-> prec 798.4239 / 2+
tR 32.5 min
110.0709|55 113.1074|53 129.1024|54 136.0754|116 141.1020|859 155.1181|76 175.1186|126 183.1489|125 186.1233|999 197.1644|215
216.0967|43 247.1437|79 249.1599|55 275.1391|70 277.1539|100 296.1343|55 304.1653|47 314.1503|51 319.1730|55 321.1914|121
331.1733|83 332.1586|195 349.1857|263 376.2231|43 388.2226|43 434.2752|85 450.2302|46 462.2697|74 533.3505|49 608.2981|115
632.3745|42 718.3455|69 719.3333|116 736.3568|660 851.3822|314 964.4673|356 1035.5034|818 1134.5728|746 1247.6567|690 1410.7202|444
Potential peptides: {"(cam)-KYIVALDQGTTSSR": "80%", "K(cam)YIVALDQGTTSSR": "5%"}
The peaks do not settle the modification site.
Protein match: Glycerol kinase (glpK, P0A6F4) | Location: 5-18 | Precursor neutral mass: 1594.833 Da
Peak annotations (best match): imm. Y at 136.0754, y1+ at 175.1186, b1+ at 186.1233, int. YI-CO at 249.1599, int. YI at 277.1539, a2+ at 321.1914, b2-H2O+ at 331.1733, b2-NH3+ at 332.1586, b2+ at 349.1857, int. YIV at 376.2231, a3+ at 434.2752, y4+ at 450.2302, b3+ at 462.2697, y6+ at 608.2981, b5+ at 632.3745, y7-H2O+ at 718.3455, y7-NH3+ at 719.3333, y7+ at 736.3568, y8+ at 851.3822, y9+ at 964.4673, y10+ at 1035.5034, y11+ at 1134.5728, b11+ at 1247.6567, y13+ at 1410.7202

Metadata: The sample under study is from Escherichia coli. The digesting enzyme was trypsin. The fragmentation method was HCD, and the measurements were made on Q Exactive.